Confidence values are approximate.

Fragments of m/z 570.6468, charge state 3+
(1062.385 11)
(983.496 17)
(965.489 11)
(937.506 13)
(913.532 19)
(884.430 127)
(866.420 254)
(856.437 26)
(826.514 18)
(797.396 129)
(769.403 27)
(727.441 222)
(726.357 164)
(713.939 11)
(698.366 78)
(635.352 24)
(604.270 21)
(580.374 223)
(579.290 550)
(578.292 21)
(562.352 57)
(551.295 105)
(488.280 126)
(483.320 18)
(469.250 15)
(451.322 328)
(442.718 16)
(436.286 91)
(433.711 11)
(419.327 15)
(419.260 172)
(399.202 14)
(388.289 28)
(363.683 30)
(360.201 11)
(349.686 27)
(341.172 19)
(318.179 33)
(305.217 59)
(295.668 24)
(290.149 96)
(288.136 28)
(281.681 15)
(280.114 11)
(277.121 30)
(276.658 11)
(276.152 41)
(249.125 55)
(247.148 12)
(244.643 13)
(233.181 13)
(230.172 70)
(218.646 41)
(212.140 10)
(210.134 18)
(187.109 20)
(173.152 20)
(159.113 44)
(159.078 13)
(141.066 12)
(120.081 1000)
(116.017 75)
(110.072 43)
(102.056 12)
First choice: [TMTpro]-NC[Carbamidomethyl]FASVFEK[TMTpro] (prob. 99%)
PTMs: a TMTpro tag on the N-terminus, carbamidomethylation on C2 and a TMTpro tag on K9
Explained intensity: 78%
Bonds covered: 8 of 8
Measured neutral mass: 1708.919 Da
Residues the ladder does not order: none
Assigned peaks: 102.056 is immonium E, 120.081 is immonium F, 141.066 is internal AS-H2O, 159.078 is internal AS, 159.113 is internal SV-CO, 187.109 is internal SV, 247.148 is internal VF, 249.125 is internal FE-CO, 277.121 is internal FE, 281.681 is y2-H2O++, 305.217 is tag ion, 419.260 is b1, 451.322 is y1, 551.295 is a2, 562.352 is y2-H2O, 579.290 is b2, 580.374 is y2, 698.366 is a3, 726.357 is b3, 727.441 is y3, 769.403 is a4, 797.396 is b4, 826.514 is y4, 856.437 is a5, 866.420 is b5-H2O, 884.430 is b5, 913.532 is y5, 965.489 is b6-H2O, 983.496 is b6

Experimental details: Derived from Mus musculus. Sample conditions: material: medial prefrontal cortex. Proteolytic enzyme: trypsin. Instrument for these spectra: Orbitrap Fusion Lumos.